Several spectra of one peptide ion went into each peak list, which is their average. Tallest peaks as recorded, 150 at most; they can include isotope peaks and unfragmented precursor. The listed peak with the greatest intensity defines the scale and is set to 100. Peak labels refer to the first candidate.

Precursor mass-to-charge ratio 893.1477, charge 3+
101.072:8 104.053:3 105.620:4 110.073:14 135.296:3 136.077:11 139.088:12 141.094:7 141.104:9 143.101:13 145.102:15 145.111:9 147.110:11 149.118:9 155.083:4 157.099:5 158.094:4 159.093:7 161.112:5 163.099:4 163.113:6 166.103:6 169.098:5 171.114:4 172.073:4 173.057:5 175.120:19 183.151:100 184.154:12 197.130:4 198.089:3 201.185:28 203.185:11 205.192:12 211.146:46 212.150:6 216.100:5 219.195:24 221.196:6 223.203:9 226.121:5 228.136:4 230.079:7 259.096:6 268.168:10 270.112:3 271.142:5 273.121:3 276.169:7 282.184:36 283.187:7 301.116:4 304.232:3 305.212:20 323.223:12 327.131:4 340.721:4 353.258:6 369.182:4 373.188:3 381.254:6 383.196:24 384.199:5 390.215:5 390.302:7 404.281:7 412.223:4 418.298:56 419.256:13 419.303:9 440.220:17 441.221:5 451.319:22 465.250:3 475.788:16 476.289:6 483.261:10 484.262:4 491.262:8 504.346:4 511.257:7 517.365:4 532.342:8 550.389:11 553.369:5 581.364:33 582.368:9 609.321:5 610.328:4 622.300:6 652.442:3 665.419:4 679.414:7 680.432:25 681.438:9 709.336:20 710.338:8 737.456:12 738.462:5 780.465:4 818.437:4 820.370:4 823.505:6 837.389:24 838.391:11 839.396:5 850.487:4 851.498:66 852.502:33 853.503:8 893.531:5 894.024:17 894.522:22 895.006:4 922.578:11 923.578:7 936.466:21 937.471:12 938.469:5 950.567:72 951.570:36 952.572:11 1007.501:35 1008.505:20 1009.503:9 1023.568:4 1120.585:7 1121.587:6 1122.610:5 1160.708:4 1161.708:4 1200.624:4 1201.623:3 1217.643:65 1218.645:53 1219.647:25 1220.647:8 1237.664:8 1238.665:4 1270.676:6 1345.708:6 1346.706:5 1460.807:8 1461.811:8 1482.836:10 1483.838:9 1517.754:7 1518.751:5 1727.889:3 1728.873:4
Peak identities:
y1	175.12
y2	276.17
y3	390.22
y4	491.26
y5	622.30
y6	709.34
y7	837.39
y8	936.47
y9	1007.50
y10	1120.59
y11	1217.64
y11^2+	609.32
y13	1345.71
y15	1517.75
y17	1727.89
b1	418.30
b2	581.36
b3	680.43
b4	737.46
b5	851.50
b6	950.57
b8	1160.71
b12	1460.81
y1-NH3	158.09
y3-NH3	373.19
y7-NH3	820.37
y11-NH3	1200.62
y12-H2O	1270.68
a1	390.30
a2	553.37
a3	652.44
a5	823.51
a6	922.58
int. AP-CO	141.10
int. VG	157.10
int. AP	169.10
int. IG	171.11
int. GN	172.07
int. GD	173.06
int. PI-CO	183.15
int. VP	197.13
int. QS-H2O	198.09
int. PI	211.15
int. QS	216.10
int. GAP	226.12
int. VQ	228.14
int. GDG	230.08
int. PIG	268.17
int. VGN	271.14
int. API	282.18
int. GDGA	301.12
int. PIAV	381.25
int. PIGD	383.20
int. PIGDG	440.22
int. PIGDGA	511.26
immonium Q	101.07
immonium M	104.05
immonium Y	136.08
cleaved tag	305.21
int. PI-CO M+1	184.15
int. PI M+1	212.15
int. API M+1	283.19
int. PIGD M+1	384.20
b1 M+1	419.30
int. PIGDG M+1	441.22
b2 M+1	582.37
b3 M+1	681.44
y6 M+1	710.34
b4 M+1	738.46
y7 M+1	838.39
y7 M+2	839.40
b5 M+1	852.50
b5 M+2	853.50
a6 M+1	923.58
y8 M+1	937.47
y8 M+2	938.47
b6 M+1	951.57
b6 M+2	952.57
y9 M+1	1008.51
y9 M+2	1009.50
y10 M+1	1121.59
b8 M+1	1161.71
y11-NH3 M+1	1201.62
y11 M+1	1218.65
y11 M+2	1219.65
y11 M+3	1220.65
y13 M+1	1346.71
b12 M+1	1461.81
y15 M+1	1518.75
y17 M+1	1728.87
Proposed sequence: (itraq8)-IYVGNVPIGDGAPIAVQSMTNTR, near certain
Modified residues: an iTRAQ 8-plex tag on the N-terminus
Molecular formula: C110[13C]7H193N32[15N]O36S
Explained intensity: 72%
Backbone bonds with an ion: 19 of 22
Species: Escherichia coli
Order not fixed by the main ion series: P7-I8, G9-D10, G11-A12

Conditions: Sample source (organism): Escherichia coli. Fragmentation was carried out by HCD.